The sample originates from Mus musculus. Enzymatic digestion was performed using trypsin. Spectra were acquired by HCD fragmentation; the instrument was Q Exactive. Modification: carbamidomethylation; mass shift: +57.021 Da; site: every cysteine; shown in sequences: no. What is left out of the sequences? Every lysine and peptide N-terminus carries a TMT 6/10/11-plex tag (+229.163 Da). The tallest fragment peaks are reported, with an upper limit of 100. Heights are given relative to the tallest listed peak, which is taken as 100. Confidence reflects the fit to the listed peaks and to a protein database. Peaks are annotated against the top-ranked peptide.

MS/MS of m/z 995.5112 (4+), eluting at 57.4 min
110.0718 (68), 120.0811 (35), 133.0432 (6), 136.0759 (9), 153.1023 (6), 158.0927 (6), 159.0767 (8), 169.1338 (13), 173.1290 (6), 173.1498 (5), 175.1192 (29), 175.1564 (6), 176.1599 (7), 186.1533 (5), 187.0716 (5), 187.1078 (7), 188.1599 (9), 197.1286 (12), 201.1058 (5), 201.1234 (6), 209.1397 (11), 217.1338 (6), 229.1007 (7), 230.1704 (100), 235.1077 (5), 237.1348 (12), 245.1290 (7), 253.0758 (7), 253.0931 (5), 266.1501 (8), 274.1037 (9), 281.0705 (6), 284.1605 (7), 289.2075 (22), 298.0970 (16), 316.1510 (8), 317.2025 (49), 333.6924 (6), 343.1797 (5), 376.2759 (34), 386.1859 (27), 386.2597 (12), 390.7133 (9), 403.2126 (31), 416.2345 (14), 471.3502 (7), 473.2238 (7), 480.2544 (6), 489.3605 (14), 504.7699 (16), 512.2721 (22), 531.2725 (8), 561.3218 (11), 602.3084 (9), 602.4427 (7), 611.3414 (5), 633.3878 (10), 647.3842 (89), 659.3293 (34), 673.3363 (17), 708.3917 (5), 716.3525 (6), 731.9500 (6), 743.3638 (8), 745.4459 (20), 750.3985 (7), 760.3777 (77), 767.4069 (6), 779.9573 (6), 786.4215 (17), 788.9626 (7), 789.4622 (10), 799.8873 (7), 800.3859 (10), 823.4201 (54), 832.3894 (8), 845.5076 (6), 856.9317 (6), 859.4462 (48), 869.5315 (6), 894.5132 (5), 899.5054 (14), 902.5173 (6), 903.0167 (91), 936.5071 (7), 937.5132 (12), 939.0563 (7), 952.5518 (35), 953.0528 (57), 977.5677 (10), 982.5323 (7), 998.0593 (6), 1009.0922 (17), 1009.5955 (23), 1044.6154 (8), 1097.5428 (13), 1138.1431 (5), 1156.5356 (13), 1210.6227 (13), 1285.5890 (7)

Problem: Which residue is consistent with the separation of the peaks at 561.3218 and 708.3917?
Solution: The interval measures 147.0699 and matches phenylalanine (F), residue mass 147.0684.

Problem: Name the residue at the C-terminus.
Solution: R = arginine.

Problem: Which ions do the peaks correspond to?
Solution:
H immonium 110.07
F immonium 120.08
C(cam) immonium 133.04
y1-NH3 158.09
int. SA 159.08
int. PV-CO 169.13
int. SI-CO 173.13
y1 175.12
int. GE 187.07
int. VS 187.11
int. PV 197.13
int. PM-CO 201.11
int. SI 201.12
int. HV-CO 209.14
int. PF-CO 217.13
int. PM 229.10
intact tag 230.17
int. HV 237.13
int. PF 245.13
int. PVS-H2O 266.15
int. GES 274.10
int. PVS 284.16
a1 289.21
int. CH 298.10
int. SID 316.15
b1 317.20
y10(3+) 386.19
a2 386.26
y3 403.21
int. IK 471.35
int. PVSID 512.27
y4 531.27
b3 561.32
y5 602.31
int. PVSIDV 611.34
b7(2+) 647.38
y6 659.33
b4 708.39
b9(2+) 745.45
y7 760.38
b10-H2O(2+) 779.96
b10(2+) 788.96
b10(2+) M+1 789.46
b5 823.42
b11(2+) 845.51
y8 859.45
b12(2+) 903.02
b6 936.51
b13(2+) 952.55
b13(2+) M+1 953.05
int. PFFDIK 977.57
b14(2+) 1009.09
b14(2+) M+1 1009.60
b15(2+) 1044.62
y10 1156.54
y11 1285.59

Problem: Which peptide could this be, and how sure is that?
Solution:
- SPFFDIKPVSIDVIAGESADFECHVTGAQPMR: 99%

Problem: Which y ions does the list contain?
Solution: y1, y3, y4, y5, y6, y7, y8, y10 and y11.

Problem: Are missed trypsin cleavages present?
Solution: None present.